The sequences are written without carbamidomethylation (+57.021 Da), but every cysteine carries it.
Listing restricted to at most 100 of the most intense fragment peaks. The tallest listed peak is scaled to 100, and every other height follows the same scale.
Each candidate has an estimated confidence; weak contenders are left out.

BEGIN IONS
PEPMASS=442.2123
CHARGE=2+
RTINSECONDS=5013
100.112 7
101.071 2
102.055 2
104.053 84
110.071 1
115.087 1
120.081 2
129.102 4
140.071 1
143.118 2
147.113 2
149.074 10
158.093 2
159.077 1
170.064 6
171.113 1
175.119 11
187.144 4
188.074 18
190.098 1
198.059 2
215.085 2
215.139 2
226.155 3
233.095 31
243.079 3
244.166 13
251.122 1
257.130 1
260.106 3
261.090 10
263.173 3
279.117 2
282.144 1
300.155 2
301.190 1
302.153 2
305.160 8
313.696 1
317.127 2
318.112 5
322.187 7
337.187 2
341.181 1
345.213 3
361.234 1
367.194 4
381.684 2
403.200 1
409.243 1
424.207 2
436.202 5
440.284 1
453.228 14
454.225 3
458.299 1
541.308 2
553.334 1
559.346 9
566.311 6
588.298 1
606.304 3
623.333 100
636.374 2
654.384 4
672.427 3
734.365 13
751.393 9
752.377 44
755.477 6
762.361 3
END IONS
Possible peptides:
1. MQ[Deamidated]GLMFR - high, 98%
Modifications: deamidation on Q2 | Chemical formula: C38H62N10O10S2 | Theoretical neutral mass: 882.4092 Da | Backbone bonds with an ion: 6 of 6 | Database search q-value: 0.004 | Organism: Homo sapiens | Precursor neutral mass: 882.410 Da
Ions assigned: {"y1": 175.119, "y2": 322.187, "y3": 453.228, "y4": 566.311, "y5": 623.333, "y6": 752.377, "b2": 261.090, "b3": 318.112, "y1-NH3": 158.093, "y2-NH3": 305.160, "y3-NH3": 436.202, "y5-NH3": 606.304, "b2-H2O": 243.079, "a2": 233.095, "internal GL-CO": 143.118, "internal GL": 171.113, "internal MF-CO": 251.122, "internal MF": 279.117, "internal Q[Deamidated]GL": 300.155, "internal GLM": 302.153, "immonium M": 104.053, "immonium F": 120.081}

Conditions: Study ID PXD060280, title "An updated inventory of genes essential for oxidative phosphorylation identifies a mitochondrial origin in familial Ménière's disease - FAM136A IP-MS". Organism of origin: Homo sapiens. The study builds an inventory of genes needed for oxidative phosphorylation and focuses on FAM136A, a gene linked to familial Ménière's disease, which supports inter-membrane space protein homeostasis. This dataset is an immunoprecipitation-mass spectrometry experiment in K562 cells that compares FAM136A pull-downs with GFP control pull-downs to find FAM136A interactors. The peptides result from digestion with trypsin. Acquisition details: instrument Orbitrap Exploris 480, fragmentation HCD.